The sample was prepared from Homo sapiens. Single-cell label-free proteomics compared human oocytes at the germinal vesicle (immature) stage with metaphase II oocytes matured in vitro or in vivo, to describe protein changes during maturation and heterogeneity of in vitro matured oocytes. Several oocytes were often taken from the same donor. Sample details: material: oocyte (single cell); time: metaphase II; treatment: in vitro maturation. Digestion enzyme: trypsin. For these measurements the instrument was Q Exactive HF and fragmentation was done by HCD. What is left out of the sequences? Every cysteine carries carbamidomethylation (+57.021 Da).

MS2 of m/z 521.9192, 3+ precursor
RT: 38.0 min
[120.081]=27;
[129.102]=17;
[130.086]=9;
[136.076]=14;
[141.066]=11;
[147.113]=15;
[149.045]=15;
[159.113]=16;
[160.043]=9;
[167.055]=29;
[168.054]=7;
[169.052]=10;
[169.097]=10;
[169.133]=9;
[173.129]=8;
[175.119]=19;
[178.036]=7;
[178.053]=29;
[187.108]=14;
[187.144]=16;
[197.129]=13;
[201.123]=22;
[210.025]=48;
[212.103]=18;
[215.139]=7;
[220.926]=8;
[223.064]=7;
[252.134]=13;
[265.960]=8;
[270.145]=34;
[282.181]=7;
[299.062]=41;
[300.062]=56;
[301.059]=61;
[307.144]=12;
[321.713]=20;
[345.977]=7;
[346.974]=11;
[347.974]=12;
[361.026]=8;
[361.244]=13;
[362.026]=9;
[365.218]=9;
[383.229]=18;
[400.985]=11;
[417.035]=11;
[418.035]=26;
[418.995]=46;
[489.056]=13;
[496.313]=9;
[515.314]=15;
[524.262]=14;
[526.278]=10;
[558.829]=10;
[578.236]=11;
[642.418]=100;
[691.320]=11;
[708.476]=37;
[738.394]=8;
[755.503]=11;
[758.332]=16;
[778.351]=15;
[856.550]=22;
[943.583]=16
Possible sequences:
- HFLQM[Oxidation]LSLENCR [probable, 90%]
Chemical formula: C66H106N20O20S2 | Monoisotopic mass: 1562.7334 Da | Precursor mass error: +1.5 ppm | Explained intensity: 8% | Backbone bonds with an ion: 5 of 11 | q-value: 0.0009 | Measured neutral mass: 1562.736 Da | Residues whose order the peaks leave open: H1-Q4, M5-L6, E9-C11
What each peak is:
* 120.081 = imm F
* 175.119 = y1
* 526.278 = b4
* 578.236 = y4
* 691.320 = y5
* 778.351 = y6
Likely co-fragmented peptide: VSTLPAITLK/2 at m/z 521.83, with y1 147.113, b2 187.108, y3 361.244, y6 642.418, y7 755.503, y8 856.550, y9 943.583